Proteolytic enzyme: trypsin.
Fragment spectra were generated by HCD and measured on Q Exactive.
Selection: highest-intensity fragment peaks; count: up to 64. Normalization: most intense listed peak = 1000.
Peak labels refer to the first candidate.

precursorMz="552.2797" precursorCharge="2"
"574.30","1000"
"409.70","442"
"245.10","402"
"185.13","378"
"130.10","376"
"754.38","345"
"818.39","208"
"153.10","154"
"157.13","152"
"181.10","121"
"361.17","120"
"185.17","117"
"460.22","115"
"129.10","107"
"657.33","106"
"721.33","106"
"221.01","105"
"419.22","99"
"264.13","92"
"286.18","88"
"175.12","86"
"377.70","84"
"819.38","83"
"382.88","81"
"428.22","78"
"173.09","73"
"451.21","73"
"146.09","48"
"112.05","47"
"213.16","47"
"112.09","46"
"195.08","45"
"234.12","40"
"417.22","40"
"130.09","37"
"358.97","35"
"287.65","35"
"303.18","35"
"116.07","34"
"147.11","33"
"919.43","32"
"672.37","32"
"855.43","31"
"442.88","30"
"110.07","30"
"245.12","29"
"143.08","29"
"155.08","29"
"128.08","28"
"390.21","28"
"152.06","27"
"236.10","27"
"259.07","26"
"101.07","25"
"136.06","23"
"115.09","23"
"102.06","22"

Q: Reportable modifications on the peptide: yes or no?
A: Yes, the peptide is modified: oxidation on M5.

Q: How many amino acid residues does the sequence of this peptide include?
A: A total of 11 residues.

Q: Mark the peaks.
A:
112.09,immonium R-NH3
155.08,internal-AT-H2O
157.13,a2
173.09,internal-AT
175.12,y1
185.13,b2
245.10,internal-PM(+15.99)
286.18,b3
287.65,y6^2
303.18,y3
361.17,y7^2
377.70,y8-CH4SO^2
390.21,y4
409.70,y8^2
428.22,y9-CH4SO^2
451.21,y9-H2O^2
460.22,y9^2
574.30,y6
657.33,y7-CH4SO
721.33,y7
754.38,y8-CH4SO
818.39,y8
855.43,y9-CH4SO
919.43,y9

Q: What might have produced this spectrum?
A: IATPM(+15.99)PSSAGR
Confidence: 0.99

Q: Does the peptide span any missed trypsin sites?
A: Missed cleavages: none.

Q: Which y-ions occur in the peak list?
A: y1, y3, y4, y6, y7, y8 and y9.

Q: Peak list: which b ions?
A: b2 and b3.